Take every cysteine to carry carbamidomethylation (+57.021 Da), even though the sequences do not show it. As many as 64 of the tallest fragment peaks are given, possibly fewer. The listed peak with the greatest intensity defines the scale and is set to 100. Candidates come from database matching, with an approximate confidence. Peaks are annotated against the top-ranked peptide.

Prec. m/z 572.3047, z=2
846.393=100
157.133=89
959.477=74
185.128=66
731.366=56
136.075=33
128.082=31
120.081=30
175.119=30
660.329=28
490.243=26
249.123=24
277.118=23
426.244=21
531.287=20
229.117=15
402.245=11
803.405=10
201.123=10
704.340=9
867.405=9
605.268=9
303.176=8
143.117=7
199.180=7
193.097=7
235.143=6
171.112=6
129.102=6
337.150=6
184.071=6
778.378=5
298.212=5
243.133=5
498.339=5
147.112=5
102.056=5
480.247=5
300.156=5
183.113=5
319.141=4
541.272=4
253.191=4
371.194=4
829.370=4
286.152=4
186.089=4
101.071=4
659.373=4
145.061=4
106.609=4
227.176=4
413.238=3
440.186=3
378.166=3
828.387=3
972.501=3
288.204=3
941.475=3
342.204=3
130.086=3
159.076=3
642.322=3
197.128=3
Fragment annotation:
m/z 175.119: y1 +R
m/z 303.176: y2 +Q
m/z 402.245: y3 +V
m/z 531.287: y4 +E
m/z 660.329: y5 +E
m/z 731.366: y6 +A
m/z 846.393: y7 +D
m/z 959.477: y8 +L
m/z 480.247: y8^2+
m/z 185.128: b2 +AL
m/z 298.212: b3 +L
m/z 413.238: b4 +D
m/z 286.152: y2-17
m/z 642.322: y5-18
m/z 828.387: y7-18
m/z 829.370: y7-17
m/z 941.475: y8-18
m/z 157.133: a2
m/z 199.180: internal-LL-28
m/z 201.123: internal-LD-28
m/z 227.176: internal-LL
m/z 229.117: internal-LD
m/z 300.156: internal-LDA
m/z 342.204: internal-LLD
m/z 101.071: imm Q
m/z 102.056: imm E
Leading candidate: ALLDAEEVQR - 0.99
Modifications: none
Precursor mass error: +1.5 ppm
Cleavages seen: 8 of 9
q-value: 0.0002
Protein: Chromo domain-containing protein (AXG93_1474s1010, A0A176WCS3)
Location: 191-200
Measured neutral mass: 1142.595 Da
Order taken from the database: A1-L2

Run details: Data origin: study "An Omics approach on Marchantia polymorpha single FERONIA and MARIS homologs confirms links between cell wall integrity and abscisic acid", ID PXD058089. Species sampled: Marchantia polymorpha. Conditions of this sample: run type: fraction series; material: thallus with rhizoids; pooled conditions: Tak-1, Tak-2, Mpfer-1, Mpmri-1; extract: strong cation exchange fractionation; fraction: SCX fraction 6. Protease: trypsin. Instrument = Q Exactive Plus; fragmentation = HCD.